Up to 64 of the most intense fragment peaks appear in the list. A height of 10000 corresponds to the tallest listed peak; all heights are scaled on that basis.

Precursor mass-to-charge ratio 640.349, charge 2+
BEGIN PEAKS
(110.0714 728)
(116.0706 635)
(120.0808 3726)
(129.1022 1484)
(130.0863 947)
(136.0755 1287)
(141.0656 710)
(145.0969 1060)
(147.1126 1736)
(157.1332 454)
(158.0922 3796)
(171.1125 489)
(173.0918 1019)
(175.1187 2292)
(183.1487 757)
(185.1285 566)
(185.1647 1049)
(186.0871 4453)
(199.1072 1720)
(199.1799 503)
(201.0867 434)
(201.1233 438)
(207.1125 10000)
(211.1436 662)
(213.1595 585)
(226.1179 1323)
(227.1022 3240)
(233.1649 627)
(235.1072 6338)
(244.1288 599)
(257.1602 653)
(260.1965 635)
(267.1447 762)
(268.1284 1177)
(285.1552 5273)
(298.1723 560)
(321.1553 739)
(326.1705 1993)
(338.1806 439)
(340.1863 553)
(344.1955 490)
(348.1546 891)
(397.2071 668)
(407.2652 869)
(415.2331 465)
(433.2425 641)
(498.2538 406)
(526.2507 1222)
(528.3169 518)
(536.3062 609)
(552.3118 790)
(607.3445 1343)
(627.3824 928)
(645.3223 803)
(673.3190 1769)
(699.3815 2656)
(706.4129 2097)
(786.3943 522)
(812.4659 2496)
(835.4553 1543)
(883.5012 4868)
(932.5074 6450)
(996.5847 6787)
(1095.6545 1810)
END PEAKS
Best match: SFLPEVAEFIK
Assignment confidence: 0.99
Mods: none
Chemical formula: C62H94N12O17
Monoisotopic mass: 1278.6860 Da
Explained intensity: 42%
Bond coverage: 9 of 10
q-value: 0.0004
Precursor neutral mass: 1278.683 Da
Specificity: one end was not made by the enzyme
Residues whose order the peaks leave open: S1-F2
Ions assigned:
y1	147.1126
y2	260.1965
y3	407.2652
y4	536.3062
y5	607.3445
y6	706.4129
y7	835.4553
y8	932.5074
b2	235.1072
y1-H2O	129.1022
y1-NH3	130.0863
a2	207.1125
int(PEV)	326.1705
int(LPE)	340.1863
int(AEF)	348.1546
int(PEVA)	397.2071
int(PEVAE)	526.2507
int(PEVAEF)	673.3190
imm(F)	120.0808

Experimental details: Species listed for the study: Spodoptera frugiperda and Trichoplusia ni. Experimental condition: strain: Sf21; material: cells; extract: tryptic peptides, high pH reversed-phase prefractionated; method: MaxQuant Andromeda peak list, HCD FTMS. For digestion, trypsin was used. Note that fragments of known charge are reported as if singly charged.